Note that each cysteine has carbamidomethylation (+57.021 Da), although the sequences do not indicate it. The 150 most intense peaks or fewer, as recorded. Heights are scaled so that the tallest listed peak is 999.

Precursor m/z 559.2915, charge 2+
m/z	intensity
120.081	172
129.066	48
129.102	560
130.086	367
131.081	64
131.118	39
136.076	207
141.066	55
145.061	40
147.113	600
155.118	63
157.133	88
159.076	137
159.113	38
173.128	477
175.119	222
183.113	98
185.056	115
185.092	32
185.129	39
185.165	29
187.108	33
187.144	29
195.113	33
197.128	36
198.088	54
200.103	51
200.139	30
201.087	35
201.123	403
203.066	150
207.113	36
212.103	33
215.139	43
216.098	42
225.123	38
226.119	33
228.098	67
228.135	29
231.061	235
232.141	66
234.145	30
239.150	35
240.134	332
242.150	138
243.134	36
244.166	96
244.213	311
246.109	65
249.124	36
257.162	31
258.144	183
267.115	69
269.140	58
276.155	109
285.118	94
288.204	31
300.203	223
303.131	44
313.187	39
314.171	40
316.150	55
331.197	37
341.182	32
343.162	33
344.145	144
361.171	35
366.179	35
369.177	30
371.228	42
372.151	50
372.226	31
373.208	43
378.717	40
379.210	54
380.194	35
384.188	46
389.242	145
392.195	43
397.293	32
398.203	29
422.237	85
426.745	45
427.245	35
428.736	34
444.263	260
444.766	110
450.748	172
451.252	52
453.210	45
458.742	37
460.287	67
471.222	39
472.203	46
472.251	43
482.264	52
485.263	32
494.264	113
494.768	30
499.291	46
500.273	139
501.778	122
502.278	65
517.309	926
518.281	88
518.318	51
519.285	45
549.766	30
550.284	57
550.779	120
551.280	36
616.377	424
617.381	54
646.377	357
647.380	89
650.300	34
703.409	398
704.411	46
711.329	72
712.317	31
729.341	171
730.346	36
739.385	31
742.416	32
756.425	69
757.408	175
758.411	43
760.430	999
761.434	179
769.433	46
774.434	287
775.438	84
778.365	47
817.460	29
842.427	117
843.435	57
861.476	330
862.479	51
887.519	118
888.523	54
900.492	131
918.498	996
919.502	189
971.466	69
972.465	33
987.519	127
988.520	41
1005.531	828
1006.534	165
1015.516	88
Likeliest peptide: DDLQKELEK
Certainty: confident
PTMs: none
Molecular formula: C47H80N12O19
Precursor mass error: +1.9 ppm
Protein match: Myosin heavy chain (EHI_110180, C4LU72)
Organism: Entamoeba histolytica
Neutral mass: 1116.568 Da
Residues the ladder does not order: none
Peak identities: 147.113 = y(1) | 129.102 = y(1)-H2O | 130.086 = y(1)-NH3 | 646.377 = y(5) | 774.434 = y(6) | 444.263 = y(7)²⁺ | 231.061 = b(2) | 258.144 = y(2)-H2O | 757.408 = y(6)-NH3 | 729.341 = b(6) | 203.066 = a(2) | 389.242 = y(3) | 344.145 = b(3) | 500.273 = y(4)-H2O | 501.778 = y(8)²⁺ | 550.779 = prec-NH3²⁺ | 887.519 = y(7) | 842.427 = b(7) | 444.766 = y(7)²⁺ iso1 | 276.155 = y(2) | 647.380 = y(5) iso1 | 518.281 = y(4) | 775.438 = y(6) iso1 | 711.329 = b(6)-H2O | 756.425 = y(6)-H2O | 971.466 = b(8) | 502.278 = y(8)²⁺ iso1 | 550.284 = prec-H2O²⁺ | 843.435 = b(7) iso1 | 316.150 = a(3) | 888.523 = y(7) iso1 | 379.210 = y(6)-NH3²⁺ | 499.291 = internal LQKE | 472.203 = b(4) | 519.285 = y(4) iso1 | 758.411 = y(6)-NH3 iso1 | 371.228 = y(3)-H2O | 378.717 = y(6)-H2O²⁺ | 730.346 = b(6) iso1 | 551.280 = prec-NH3²⁺ iso1 | 972.465 = b(8) iso1 | 712.317 = b(6)-NH3
Further peaks fit a co-eluting peptide: LSGTGSVGATIR, charge 2, m/z 559.81; its peaks: 175.119 = y(1) | 201.123 = b(2) | 288.204 = y(2) | 460.287 = y(4) | 517.309 = y(5) | 616.377 = y(6) | 703.409 = y(7) | 760.430 = y(8) | 861.476 = y(9) | 918.498 = y(10) | 1005.531 = y(11)

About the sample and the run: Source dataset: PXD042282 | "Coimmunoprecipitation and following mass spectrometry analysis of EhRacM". The sample material stems from Entamoeba histolytica HM-1:IMSS. Experimental condition: strain: HM-1:IMSS; material: trophozoites; genotype: empty vector (pEhEx-HA mock); treatment: DSP crosslinking; medium: BIS medium; extract: anti-HA co-immunoprecipitation eluate. Proteins were digested with trypsin. Instrument = Orbitrap Fusion Lumos.